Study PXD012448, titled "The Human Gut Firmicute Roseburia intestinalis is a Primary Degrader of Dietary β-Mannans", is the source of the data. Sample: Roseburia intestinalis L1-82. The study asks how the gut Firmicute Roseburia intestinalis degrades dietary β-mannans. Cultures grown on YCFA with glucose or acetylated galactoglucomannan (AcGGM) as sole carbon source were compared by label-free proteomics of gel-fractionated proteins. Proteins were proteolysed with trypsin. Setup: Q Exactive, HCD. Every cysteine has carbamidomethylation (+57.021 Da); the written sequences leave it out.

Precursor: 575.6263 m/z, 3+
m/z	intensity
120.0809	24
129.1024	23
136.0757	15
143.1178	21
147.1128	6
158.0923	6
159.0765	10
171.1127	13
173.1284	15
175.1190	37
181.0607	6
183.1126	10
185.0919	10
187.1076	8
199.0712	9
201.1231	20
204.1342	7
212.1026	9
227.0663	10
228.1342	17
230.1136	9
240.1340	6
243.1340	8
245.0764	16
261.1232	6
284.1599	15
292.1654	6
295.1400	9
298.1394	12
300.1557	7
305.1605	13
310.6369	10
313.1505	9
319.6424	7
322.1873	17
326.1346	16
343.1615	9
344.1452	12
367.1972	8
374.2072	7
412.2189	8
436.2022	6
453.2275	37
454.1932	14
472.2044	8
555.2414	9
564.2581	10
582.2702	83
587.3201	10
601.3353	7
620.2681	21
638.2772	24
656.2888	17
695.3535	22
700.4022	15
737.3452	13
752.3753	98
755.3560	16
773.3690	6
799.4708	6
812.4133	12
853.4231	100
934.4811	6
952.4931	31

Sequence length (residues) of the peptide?
15 residues in total.

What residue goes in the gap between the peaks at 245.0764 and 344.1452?
The gap comes to 99.0688. The residue that fits is valine (V), residue mass 99.0684.

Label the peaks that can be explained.
175.1190: y1
322.1873: y2
453.2275: y3
582.2702: y4
695.3535: y5
752.3753: y6
853.4231: y7
952.4931: y8
245.0764: b2
344.1452: b3
472.2044: b4
773.3690: b7
158.0923: y1-NH3
305.1605: y2-NH3
436.2022: y3-NH3
564.2581: y4-H2O
934.4811: y8-H2O
227.0663: b2-H2O
326.1346: b3-H2O
454.1932: b4-H2O
555.2414: b5-H2O
656.2888: b6-H2O
755.3560: b7-H2O
143.1178: internal GI-CO
159.0765: internal TG
171.1127: internal GI
173.1284: internal TV-CO
183.1126: internal TV-H2O
201.1231: internal TV
212.1026: internal QT-H2O
228.1342: internal VQ
230.1136: internal QT
243.1340: internal IE
300.1557: internal GIE
343.1615: internal DVQ
120.0809: F immonium

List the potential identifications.
EDVQTTVVTGIEMFR
Match probability: 0.99

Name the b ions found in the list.
b2, b3, b4 and b7.

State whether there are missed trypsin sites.
No site was missed.

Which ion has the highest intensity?
The identity of the m/z 853.4231 peak is y7: the last 7 residues (TGIEMFR), charge 1+.